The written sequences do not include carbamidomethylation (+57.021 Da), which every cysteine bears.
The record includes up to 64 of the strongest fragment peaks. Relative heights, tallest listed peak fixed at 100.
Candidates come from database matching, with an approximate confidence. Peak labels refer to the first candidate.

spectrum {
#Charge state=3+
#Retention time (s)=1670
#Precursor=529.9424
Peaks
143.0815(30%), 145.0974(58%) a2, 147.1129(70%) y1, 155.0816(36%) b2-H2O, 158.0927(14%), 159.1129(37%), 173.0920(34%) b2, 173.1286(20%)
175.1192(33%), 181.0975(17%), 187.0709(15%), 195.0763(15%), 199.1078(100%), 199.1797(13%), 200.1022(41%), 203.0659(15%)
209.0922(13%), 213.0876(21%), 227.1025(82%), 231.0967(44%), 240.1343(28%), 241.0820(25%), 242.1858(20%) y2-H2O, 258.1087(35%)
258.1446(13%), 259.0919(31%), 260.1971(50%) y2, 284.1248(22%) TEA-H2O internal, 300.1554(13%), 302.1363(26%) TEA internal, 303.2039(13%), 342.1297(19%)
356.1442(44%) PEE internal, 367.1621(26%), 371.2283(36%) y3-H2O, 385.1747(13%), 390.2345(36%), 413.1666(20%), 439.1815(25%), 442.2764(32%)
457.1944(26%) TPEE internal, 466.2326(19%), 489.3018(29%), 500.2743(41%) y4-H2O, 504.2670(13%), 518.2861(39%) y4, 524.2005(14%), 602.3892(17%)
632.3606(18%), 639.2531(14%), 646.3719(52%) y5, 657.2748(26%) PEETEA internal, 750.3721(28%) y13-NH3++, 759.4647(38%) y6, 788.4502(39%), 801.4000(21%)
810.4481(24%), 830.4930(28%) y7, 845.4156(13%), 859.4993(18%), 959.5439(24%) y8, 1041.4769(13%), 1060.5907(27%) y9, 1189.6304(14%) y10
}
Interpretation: ATPEETEALKEELK (prob. 0.99)
Precursor error: +0.9 ppm; Matched intensity: 40%; Cleavages seen: 10 of 13; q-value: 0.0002; From protein: enoyl-[acyl-carrier-protein] reductase (MMYC01_202082, A0A175WB97); Protein's organism: Madurella mycetomatis

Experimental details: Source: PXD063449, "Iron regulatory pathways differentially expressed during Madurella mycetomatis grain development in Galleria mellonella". The origin of the sample is Madurella mycetomatis. Experimental condition: strain: MM55; material: mycelia; treatment: iron limitation; time: 7 days; medium: iron-deplete yeast nitrogen base with glucose and glutamine, pH 6.5; extract: SDS lysate, FASP tryptic digest. Peptides were generated by digestion with trypsin. The instrument in this experiment was Q Exactive; ions were fragmented by HCD.